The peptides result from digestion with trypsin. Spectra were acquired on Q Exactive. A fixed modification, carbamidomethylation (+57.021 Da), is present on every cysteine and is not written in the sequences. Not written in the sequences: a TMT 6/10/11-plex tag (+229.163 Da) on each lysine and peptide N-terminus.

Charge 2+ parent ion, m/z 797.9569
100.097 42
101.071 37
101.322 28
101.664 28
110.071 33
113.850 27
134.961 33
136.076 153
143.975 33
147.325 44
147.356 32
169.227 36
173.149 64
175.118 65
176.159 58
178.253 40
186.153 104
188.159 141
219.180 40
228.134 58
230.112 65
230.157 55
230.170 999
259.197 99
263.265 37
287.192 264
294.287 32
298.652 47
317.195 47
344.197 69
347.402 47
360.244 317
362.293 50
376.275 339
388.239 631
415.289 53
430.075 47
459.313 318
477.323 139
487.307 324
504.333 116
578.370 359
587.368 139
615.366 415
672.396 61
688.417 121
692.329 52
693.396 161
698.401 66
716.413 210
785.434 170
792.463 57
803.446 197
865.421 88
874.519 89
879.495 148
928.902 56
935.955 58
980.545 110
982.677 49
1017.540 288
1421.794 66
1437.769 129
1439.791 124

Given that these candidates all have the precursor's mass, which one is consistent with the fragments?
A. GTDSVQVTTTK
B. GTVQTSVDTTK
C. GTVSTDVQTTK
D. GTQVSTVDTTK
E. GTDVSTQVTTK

Pick B, GTVQTSVDTTK. Series b and y, matched ions: 6 for A, 14 for B, 7 for C, 11 for D and 6 for E.

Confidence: firm
Peak labels:
376.275	y1
477.323	y2
578.370	y3
693.396	y4
792.463	y5
879.495	y6
980.545	y7
287.192	b1
388.239	b2
487.307	b3
615.366	b4
716.413	b5
803.446	b6
1017.540	b8
698.401	b5-18
785.434	b6-18
259.197	a1
360.244	a2
459.313	a3
587.368	a4
688.417	a5
228.134	internal VQ
230.112	internal QT
101.071	immonium Q
230.170	cleaved tag